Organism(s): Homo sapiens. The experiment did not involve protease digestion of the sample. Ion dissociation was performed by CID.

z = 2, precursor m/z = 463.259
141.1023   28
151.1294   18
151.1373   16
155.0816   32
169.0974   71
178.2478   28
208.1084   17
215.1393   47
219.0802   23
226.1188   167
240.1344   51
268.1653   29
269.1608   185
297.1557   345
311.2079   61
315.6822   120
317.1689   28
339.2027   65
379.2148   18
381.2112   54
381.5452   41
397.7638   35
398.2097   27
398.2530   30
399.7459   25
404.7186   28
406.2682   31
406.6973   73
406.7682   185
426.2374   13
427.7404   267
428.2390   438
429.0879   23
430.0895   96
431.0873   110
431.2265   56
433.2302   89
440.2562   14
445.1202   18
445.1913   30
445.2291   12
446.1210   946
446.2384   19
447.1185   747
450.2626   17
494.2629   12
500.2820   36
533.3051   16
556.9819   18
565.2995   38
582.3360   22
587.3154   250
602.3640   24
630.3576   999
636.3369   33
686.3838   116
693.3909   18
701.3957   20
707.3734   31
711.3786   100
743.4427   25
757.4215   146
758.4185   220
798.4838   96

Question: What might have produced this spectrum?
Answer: APAVSREPV, 0.99

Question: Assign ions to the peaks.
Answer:
a2 141.10
b2 169.10
y2 215.14
b3 240.13
a4 311.21
b4 339.20
y7 2+ 379.21
b8 2+ 404.72
b5 426.24
y8 2+ 427.74
y4 500.28
b6 582.34
y5 587.32
y6 686.38
b7 711.38
y7 757.42